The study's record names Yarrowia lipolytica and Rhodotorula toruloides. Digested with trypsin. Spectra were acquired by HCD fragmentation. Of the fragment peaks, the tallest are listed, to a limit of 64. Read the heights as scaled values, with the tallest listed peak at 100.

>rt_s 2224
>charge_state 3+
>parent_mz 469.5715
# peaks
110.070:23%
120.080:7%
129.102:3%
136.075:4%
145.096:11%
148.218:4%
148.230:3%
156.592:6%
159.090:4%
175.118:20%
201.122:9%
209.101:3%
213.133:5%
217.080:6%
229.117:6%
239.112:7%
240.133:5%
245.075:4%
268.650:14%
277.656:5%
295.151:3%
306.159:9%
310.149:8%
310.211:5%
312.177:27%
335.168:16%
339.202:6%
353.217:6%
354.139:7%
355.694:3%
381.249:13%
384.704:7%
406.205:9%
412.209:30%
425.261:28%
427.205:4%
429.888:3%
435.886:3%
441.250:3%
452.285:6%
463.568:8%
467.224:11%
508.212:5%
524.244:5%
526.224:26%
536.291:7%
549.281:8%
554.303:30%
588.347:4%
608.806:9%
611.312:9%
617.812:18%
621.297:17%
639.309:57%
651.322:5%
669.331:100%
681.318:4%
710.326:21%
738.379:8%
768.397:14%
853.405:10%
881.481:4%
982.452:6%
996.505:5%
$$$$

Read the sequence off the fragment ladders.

From precursor m/z 469.5715 and charge 3+, the neutral mass comes to 1405.693 Da.

From the C-terminus, the y series, with water plus one proton (19.018) as its origin:
y1 175.118: +156.100 = R
y2 312.177: +137.059 = H
y3 425.261: +113.084 = L/I
y4 554.303: +129.042 = E
y5 669.331: +115.028 = D
y6 768.397: +99.066 = V
y7 881.481: +113.084 = L/I
y8 996.505: +115.024 = D
From: last y ion; to: whole peptide (MH+); difference: 410.19 = a gap that this step does not resolve

In the b series, reading runs from the N-terminus and begins at a proton (1.007):
b 310.149: +309.142 = a gap that this step does not resolve
b 526.224: +216.075 = a gap that may be D + T, or E + S (this step gives no order)
b 639.309: +113.085 = L/I
b 738.379: +99.070 = V
b 853.405: +115.026 = D
b 982.452: +129.047 = E
From the last b ion to the whole peptide (MH+ - H2O): 406.24 = a gap that this step does not resolve

Across the two ladders, b 310.149 to the complement of y 996.505: 101.05 = T

What the steps support is {309.142}TDLVDELHR; they leave the rest open. L stands for leucine or isoleucine, which have the same mass.

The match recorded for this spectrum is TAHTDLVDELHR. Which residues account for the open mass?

Gap 309.142 -> TAH (309.144)
Total: 1405.695 Da calculated, 1405.693 Da from the precursor.

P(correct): 99%
Matched peaks: imm H = 110.07, a2+ = 145.10, y2++ = 156.59, y1+ = 175.12, int(DL-CO) = 201.12, int(AH) = 209.10, y3++ = 213.13, int(TD) = 217.08, int(DL) = 229.12, int(HT) = 239.11, int(DE) = 245.08, y4-H2O++ = 268.65, y4++ = 277.66, y2-NH3+ = 295.15, b3+ = 310.15, y2+ = 312.18, y5++ = 335.17, int(HTD) = 354.14, y6++ = 384.70, y10+++ = 412.21, y3+ = 425.26, b8++ = 427.21, y11+++ = 435.89, y7++ = 441.25, precursor-H2O+++ = 463.57, int(HTDL) = 467.22, b5-H2O+ = 508.21, b5+ = 526.22, y4-H2O+ = 536.29, y9++ = 549.28, y4+ = 554.30, y10-H2O++ = 608.81, a6+ = 611.31, y10++ = 617.81, b6-H2O+ = 621.30, b6+ = 639.31, y5-H2O+ = 651.32, y5+ = 669.33, b7+ = 738.38, y6+ = 768.40, b8+ = 853.41, y7+ = 881.48, b9+ = 982.45, y8+ = 996.51